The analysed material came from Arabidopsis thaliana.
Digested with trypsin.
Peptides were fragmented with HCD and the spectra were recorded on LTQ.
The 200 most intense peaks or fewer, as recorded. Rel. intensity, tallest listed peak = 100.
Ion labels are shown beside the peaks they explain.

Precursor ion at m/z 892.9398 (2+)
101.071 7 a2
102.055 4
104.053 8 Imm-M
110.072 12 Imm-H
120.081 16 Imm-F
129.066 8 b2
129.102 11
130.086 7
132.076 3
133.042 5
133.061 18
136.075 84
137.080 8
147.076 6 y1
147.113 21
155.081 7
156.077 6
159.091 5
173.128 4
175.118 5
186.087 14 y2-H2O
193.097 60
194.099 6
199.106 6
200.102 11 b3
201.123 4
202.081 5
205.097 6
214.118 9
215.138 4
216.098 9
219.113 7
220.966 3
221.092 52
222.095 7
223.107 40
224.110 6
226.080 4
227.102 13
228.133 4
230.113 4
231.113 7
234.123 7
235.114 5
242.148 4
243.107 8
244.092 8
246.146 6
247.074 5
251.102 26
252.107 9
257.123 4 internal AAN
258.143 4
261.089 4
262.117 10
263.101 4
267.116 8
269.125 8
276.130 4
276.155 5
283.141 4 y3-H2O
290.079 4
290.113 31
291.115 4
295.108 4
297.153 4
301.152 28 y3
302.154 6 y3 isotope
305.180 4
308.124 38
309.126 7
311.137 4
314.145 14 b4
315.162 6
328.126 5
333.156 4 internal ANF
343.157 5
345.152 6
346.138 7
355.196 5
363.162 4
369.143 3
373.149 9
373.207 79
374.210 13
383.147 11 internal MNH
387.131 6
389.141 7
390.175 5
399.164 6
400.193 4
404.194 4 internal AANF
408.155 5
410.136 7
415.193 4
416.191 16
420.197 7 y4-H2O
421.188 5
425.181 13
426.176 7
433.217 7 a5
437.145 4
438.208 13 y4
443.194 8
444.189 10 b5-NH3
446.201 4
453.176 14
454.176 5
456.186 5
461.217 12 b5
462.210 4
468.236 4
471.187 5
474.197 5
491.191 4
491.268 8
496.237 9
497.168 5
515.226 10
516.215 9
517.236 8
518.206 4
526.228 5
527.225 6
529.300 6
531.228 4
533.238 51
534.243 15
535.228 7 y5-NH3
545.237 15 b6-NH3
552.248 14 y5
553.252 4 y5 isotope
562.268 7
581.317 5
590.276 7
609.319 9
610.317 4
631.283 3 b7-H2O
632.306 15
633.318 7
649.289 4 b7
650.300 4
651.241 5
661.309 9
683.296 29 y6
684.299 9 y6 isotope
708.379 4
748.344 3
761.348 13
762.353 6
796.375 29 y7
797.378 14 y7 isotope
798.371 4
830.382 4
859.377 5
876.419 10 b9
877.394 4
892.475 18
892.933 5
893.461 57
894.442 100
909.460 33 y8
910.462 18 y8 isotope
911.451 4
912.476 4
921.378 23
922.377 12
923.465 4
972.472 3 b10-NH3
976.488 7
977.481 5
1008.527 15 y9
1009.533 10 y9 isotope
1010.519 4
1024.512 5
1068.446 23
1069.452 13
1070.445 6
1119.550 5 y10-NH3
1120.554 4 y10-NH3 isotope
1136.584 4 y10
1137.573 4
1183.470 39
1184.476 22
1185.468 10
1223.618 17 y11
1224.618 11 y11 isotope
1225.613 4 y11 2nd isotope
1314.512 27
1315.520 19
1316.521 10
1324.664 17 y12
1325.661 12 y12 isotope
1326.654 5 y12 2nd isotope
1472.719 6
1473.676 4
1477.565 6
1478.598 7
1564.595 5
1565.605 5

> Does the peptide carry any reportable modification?
Modifications to report: none.

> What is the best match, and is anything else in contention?
GAANFTSQVIIMNHPGQ
Estimated probability: 99%

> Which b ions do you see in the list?
b2, b3, b4, b5, b7 and b9.

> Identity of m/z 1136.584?
What appears at m/z 1136.584 is y10, namely the last 10 residues (QVIIMNHPGQ), charge 1+.

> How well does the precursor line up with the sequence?
Theoretical m/z 892.9411; mass error -1.4 ppm.